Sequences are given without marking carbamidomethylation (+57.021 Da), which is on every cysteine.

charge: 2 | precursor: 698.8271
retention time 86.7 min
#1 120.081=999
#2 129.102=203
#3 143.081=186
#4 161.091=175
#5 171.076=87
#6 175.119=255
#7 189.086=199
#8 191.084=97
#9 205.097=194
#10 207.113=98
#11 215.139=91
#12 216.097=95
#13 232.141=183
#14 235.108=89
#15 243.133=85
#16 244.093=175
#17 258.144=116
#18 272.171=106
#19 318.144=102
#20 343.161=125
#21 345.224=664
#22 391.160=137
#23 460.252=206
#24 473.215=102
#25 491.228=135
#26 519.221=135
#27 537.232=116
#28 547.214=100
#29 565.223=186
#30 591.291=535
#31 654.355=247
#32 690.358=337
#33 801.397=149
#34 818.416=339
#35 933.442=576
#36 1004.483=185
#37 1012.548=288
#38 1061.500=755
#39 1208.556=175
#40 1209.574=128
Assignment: TSFGADQVMDLGR [99%]
Modified residues: none
Calculated mass: 1395.6453 Da
Matched intensity: 75%
Cleavages seen: 11 of 12
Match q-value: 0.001
Protein match: Solute carrier family 15 member 3 (SLC15A3, Q8IY34)
Species: Homo sapiens
Precursor neutral mass: 1395.640 Da
Termini: one end was not made by the enzyme
Peaks accounted for:
#1 120.081=999 = imm. F
#2 129.102=203 = unknown
#3 143.081=186 = unknown
#4 161.091=175 = a2
#5 171.076=87 = b2-H2O
#6 175.119=255 = y1
#7 189.086=199 = b2
#8 191.084=97 = unknown
#9 205.097=194 = FG internal
#10 207.113=98 = SF-CO internal
#11 215.139=91 = unknown
#12 216.097=95 = DQ-CO internal
#13 232.141=183 = y2
#14 235.108=89 = SF internal
#15 243.133=85 = unknown
#16 244.093=175 = DQ internal
#17 258.144=116 = unknown
#18 272.171=106 = unknown
#19 318.144=102 = b3-H2O
#20 343.161=125 = DQV internal
#21 345.224=664 = y3
#22 391.160=137 = FGAD internal
#23 460.252=206 = y4
#24 473.215=102 = unknown
#25 491.228=135 = unknown
#26 519.221=135 = unknown
#27 537.232=116 = unknown
#28 547.214=100 = unknown
#29 565.223=186 = unknown
#30 591.291=535 = y5
#31 654.355=247 = unknown
#32 690.358=337 = y6
#33 801.397=149 = y7-NH3
#34 818.416=339 = y7
#35 933.442=576 = y8
#36 1004.483=185 = y9
#37 1012.548=288 = unknown
#38 1061.500=755 = y10
#39 1208.556=175 = y11
#40 1209.574=128 = unknown

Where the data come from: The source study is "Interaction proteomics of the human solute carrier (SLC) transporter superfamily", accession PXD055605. The sample under study is from Homo sapiens. Sample conditions: strain: HEK 293 Jump In T-REx; material: cells; genotype: overexpression of strep-HA-tagged SLC15A3; treatment: doxycycline induction; dose: 1 µg/mL doxycycline; time: 24 h induction; medium: high-glucose DMEM with 10% FBS; extract: StrepTactin affinity purification. For digestion, trypsin was used. Instrument: Q Exactive; fragmentation: HCD.